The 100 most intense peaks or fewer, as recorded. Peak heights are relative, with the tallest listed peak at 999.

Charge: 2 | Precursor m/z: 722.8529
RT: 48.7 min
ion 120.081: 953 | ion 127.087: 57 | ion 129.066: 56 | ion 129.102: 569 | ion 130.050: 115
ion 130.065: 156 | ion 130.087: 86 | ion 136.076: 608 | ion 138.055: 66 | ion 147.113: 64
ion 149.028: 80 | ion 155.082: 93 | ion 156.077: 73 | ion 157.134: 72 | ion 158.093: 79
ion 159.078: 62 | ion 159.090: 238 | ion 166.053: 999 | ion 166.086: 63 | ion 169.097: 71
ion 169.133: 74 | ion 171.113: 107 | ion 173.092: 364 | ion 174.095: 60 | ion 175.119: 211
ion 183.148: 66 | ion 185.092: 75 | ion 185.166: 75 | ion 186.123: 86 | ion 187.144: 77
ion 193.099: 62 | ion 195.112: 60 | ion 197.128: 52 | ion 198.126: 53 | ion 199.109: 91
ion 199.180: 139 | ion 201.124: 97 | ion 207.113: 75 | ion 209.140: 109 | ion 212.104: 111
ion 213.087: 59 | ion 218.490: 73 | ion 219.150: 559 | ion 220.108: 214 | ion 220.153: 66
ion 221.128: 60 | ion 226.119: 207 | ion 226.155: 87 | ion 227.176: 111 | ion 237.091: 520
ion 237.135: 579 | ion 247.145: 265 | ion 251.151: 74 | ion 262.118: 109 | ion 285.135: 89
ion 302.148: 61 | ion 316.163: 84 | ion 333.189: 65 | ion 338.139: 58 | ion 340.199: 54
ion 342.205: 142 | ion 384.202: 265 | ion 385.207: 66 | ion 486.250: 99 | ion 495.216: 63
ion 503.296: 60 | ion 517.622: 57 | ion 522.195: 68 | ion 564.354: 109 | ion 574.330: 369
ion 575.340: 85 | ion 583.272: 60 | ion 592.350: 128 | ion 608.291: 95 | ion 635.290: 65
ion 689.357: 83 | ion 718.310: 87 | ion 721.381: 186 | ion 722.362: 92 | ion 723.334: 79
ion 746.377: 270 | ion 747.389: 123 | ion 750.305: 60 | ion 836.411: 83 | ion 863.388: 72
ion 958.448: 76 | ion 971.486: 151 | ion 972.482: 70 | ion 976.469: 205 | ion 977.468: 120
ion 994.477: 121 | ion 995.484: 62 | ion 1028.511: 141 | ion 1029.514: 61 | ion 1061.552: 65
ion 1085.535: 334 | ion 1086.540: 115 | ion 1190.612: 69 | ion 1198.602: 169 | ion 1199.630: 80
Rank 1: ILDLHEDGTITAM(+15.99), toss-up / ILDLHEDGTLTAM(+15.99), toss-up
The I/L forms fit the peaks equally well.
Precursor neutral mass: 1443.691 Da
Assignments (first sequence):
| m/z | ion |
|---|---|
| 166.05 | y1 |
| 173.09 | y2-CH4SO |
| 174.10 | y2-CH4SO M+1 |
| 199.18 | a2 |
| 227.18 | b2 |
| 237.09 | y2 |
| 338.14 | y3 |
| 342.21 | b3 |
| 564.35 | a5 |
| 574.33 | b5-H2O |
| 592.35 | b5 |
| 836.41 | b7 |
| 976.47 | b9-H2O |
| 977.47 | b9-H2O M+1 |
| 994.48 | b9 |
| 995.48 | b9 M+1 |
| 1190.61 | b11-H2O |

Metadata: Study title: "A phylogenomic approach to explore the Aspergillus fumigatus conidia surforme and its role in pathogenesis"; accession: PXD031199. Sample details: material: conidial surface peptides (trypsin shaving); medium: potato dextrose agar. Cleaved with trypsin. These spectra were measured on Q Exactive HF.